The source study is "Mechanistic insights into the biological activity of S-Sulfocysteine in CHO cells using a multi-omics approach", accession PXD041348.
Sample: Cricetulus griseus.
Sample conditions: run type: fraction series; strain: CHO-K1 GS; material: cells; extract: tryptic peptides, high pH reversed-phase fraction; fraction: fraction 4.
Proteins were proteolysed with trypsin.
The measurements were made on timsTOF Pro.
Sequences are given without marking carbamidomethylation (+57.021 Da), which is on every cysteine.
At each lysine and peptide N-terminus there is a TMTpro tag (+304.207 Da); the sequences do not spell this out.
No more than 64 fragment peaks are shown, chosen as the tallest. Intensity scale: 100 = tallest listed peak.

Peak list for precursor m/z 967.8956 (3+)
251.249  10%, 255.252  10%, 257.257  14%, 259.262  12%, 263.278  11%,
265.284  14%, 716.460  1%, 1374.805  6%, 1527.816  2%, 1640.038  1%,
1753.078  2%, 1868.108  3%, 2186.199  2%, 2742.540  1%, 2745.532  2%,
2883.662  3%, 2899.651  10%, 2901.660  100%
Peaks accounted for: precursor (2901.660) | b12 (1868.108) | y13 (2186.199) | y10 (1527.816) | b11 (1753.078) | b4 (716.460)
First choice: LANLPEKPPAIDWAYYK (90%)
Mods: only the fixed ones
Elemental formula: C120[13C]21H216N24[15N]6O34
Calculated mass: 2900.6622 Da
Precursor error: +1.0 ppm
Explained intensity: 54%
Bonds covered: 4 of 16
From protein: ATP synthase peripheral stalk subunit d, mitochondrial (Atp5pd, G3GTF9)
Protein positions: 42-58
Organism: Cricetulus griseus
Neutral mass: 2900.665 Da
Order not fixed by the main ion series: L1-L4, P5-K7, P8-I11, W13-K17